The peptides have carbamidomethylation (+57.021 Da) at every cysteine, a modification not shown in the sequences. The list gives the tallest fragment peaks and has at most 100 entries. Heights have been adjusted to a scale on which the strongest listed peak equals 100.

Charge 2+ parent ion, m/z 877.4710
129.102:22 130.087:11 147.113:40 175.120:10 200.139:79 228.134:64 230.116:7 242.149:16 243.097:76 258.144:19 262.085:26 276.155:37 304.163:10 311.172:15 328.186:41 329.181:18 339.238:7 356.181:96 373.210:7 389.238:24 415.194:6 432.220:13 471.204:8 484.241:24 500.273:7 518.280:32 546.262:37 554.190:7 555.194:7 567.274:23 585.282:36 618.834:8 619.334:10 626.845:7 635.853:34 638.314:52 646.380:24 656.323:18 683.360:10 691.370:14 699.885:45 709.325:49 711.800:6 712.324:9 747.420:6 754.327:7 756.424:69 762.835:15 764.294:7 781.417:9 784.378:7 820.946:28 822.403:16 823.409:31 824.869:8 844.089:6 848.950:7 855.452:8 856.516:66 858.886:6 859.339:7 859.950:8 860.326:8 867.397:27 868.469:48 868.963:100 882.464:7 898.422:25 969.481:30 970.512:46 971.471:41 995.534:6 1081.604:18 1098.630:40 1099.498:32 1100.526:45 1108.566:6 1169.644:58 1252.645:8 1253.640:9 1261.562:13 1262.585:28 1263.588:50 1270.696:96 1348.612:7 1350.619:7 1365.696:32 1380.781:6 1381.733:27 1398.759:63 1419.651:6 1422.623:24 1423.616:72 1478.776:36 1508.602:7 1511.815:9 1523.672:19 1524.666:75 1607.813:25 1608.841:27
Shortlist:
* [+42.0106]-AEIQTAQNPLKELEK, 0.99
Modified residues: acetylation on the N-terminus
Calculated mass: 1752.9258 Da
Matched intensity: 58%
Cleavages seen: 13 of 14
Source protein: Pre-mRNA-splicing factor sap145 (sap145, Q9UUI3)
Organism: Schizosaccharomyces pombe
Order taken from the database: P9-L10
Assigned peaks:
y1	147.113
y2	276.155
y3	389.238
y4	518.280
y5	646.380
y7	856.516
y9	1098.630
y10	1169.644
y11	1270.696
y11^2+	635.853
y12	1398.759
y12^2+	699.885
y13	1511.815
y13^2+	756.424
y14^2+	820.946
b2	243.097
b3	356.181
b4	484.241
b5	585.282
b6	656.323
b7	784.378
b8	898.422
b10	1108.566
b11^2+	618.834
b12	1365.696
b12^2+	683.360
b13	1478.776
b14	1607.813
y1-H2O	129.102
y1-NH3	130.087
y2-H2O	258.144
y4-H2O	500.273
y9-NH3	1081.604
y11-H2O^2+	626.845
y12-NH3	1381.733
y12-NH3^2+	691.370
y13-H2O^2+	747.420
b5-H2O	567.274
b6-H2O	638.314
a3	328.186
parent-H2O^2+	868.469
parent-NH3^2+	868.963
int. IQ	242.149
int. PLK	339.238
int. TAQN	415.194
b11^2+ isotope	619.334

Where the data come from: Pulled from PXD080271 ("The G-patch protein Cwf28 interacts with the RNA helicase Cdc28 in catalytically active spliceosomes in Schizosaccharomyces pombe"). Source organism: Schizosaccharomyces pombe. The study asks which proteins associate with the essential fission yeast G-patch protein Cwf28, to place it within the spliceosome. Native Cwf28-containing complexes were isolated by tandem affinity purification from a TAP-tagged strain and identified by LC-MS/MS. Two biological replicates were each measured in technical duplicate, with no control pulldown. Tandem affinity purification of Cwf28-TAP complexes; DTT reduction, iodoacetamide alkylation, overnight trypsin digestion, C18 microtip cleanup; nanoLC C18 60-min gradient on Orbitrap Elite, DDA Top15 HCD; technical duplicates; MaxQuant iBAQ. Conditions of this sample: strain: h- cwf28-TAP::KanMX4; genotype: Cwf28 C-terminally TAP-tagged; material: tandem affinity purification eluate from cells; treatment: bait: Cwf28-TAP; medium: YE + 5S, 32 °C; extract: tandem affinity purification, tryptic digest. The peptides come from proteins digested with trypsin. Acquired on LTQ Orbitrap Elite with HCD.